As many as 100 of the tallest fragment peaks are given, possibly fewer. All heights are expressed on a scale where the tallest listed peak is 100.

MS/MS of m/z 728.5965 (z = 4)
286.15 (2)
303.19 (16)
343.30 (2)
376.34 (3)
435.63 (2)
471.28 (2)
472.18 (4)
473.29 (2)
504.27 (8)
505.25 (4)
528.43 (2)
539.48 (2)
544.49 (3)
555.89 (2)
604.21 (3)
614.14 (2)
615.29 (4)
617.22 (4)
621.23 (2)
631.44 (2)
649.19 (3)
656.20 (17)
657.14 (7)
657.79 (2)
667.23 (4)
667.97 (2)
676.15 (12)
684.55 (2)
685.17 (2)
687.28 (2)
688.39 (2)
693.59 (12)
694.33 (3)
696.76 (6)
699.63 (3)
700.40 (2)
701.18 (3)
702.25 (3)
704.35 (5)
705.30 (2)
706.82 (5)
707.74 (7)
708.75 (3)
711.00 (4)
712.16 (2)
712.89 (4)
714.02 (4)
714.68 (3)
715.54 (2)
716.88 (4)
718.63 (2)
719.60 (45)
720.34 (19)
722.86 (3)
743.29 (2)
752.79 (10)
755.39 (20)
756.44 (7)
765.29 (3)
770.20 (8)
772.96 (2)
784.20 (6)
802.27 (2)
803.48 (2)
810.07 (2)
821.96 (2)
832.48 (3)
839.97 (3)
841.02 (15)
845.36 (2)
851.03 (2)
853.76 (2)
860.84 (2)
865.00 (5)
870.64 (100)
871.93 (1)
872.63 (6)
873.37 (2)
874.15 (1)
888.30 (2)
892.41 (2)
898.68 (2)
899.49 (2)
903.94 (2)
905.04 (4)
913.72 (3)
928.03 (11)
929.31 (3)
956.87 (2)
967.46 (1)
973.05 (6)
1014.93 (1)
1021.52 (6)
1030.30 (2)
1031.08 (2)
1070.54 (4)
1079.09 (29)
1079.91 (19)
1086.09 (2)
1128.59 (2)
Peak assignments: 870.64 [b20(3+) or y6], 719.60 [y17(3+)], 1079.09 [y17(2+)], 755.39 [b5], 656.20 [b4], 303.19 [y2], 752.79 [y18(3+)], 756.44 [b5 13C], 657.14 [b4 13C], 973.05 [y15(2+)], 604.21 [y4], 528.43 [b3], 471.28 [b2], 343.30 [b1]
Shortlist:
1. [TMT6plex]-IQGQVPDSLTDDREEEEHWDQR, 99%
Modified residues: a TMT 6/10/11-plex tag on the N-terminus; Chemical formula: C119[13C]4H188N35[15N]O46; Calculated mass: 2910.3583 Da; Intensity explained: 46%; Protein match: Histone-lysine N-methyltransferase SETD2 (Setd2, E9Q5F9); Observed mass: 2910.357 Da

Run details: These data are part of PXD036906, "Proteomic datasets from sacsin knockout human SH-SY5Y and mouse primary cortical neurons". The sample analysed here came from Mus musculus. The protease here was trypsin. The technique used to fragment the peptides was CID. Low-resolution MS/MS; allow 0.5 m/z on fragment masses.